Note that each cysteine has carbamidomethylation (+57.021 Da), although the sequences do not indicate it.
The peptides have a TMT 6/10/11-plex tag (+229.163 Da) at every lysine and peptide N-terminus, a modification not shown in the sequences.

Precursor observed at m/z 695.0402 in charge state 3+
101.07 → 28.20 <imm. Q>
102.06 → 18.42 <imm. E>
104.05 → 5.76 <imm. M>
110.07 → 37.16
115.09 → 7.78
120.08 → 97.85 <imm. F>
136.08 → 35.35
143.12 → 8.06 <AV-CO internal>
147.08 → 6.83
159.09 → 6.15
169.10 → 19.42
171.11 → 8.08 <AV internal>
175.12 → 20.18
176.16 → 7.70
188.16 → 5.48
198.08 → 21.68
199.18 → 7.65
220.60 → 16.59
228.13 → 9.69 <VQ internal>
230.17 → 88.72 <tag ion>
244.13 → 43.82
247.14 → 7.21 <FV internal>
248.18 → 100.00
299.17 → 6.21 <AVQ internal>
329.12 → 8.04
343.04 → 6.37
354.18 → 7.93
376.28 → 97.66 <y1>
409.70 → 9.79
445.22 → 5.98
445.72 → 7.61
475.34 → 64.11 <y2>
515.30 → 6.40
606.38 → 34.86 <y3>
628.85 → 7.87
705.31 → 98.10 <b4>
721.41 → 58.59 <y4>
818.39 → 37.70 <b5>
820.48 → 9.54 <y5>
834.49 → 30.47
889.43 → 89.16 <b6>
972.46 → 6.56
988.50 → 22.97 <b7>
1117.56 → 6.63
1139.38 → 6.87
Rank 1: CGEEIAVQFVDMVK
Conf.: 0.99
Formula: C86[13C]8H153N19[15N]2O27S2; Calculated monoisotopic mass: 2082.0895 Da; Bonds covered: 9 of 13; Protein: D-3-phosphoglycerate dehydrogenase (PHGDH, O43175); Location: 295-308; Taxon: Homo sapiens; Order taken from the database: C1-E4, Q8-F9

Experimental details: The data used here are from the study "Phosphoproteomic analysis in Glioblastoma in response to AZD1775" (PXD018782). The biological material was derived from Homo sapiens. The protease used was trypsin. Peptide fragmentation: HCD.